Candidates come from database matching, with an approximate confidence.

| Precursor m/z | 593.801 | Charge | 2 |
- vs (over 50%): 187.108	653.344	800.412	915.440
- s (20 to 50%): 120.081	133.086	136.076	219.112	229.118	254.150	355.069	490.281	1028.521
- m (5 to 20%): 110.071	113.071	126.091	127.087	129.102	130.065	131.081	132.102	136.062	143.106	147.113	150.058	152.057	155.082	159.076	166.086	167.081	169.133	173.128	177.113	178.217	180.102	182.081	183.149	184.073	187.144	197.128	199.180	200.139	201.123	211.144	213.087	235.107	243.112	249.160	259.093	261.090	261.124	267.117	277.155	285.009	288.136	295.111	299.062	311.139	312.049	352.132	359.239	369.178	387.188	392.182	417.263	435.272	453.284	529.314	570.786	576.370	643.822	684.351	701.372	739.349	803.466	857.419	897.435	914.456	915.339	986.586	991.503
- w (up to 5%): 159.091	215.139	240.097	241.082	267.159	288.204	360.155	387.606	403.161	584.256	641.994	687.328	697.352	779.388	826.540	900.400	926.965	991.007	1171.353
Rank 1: GTLDFYMARL
Confidence in the match: firm, 99%
Formula: C54H83N13O15S | Monoisotopic mass: 1185.5852 Da | Explained intensity: 40% | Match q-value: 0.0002 | Protein match: SWI/SNF-related matrix-associated actin-dependent regulator of chromatin subfamily E member 1-related (HMG20B, Q9P0W2) | Precursor neutral mass: 1185.587 Da | Residues the ladder does not order: G1-T2
Fragment assignments:
mz,ion
120.081,imm F
131.081,a2
132.102,y1
136.076,imm Y
159.076,b2
254.150,b3-H2O
288.204,y2
359.239,y3
369.178,b4-H2O
387.188,b4
490.281,y4
653.344,y5
800.412,y6
897.435,y7-H2O
915.440,y7
1028.521,y8

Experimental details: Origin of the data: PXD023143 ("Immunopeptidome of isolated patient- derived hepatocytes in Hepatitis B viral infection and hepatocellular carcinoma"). Sample: Homo sapiens. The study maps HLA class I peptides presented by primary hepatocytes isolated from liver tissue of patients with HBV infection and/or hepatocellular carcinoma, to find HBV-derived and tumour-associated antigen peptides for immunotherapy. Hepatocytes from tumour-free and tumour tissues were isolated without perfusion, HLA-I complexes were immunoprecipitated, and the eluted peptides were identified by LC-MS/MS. Sample conditions: extract: HLA-I bound peptides (immunoprecipitation). The peptides were analyzed without enzymatic digestion. Instrument: Orbitrap Fusion Lumos (fragmentation by HCD).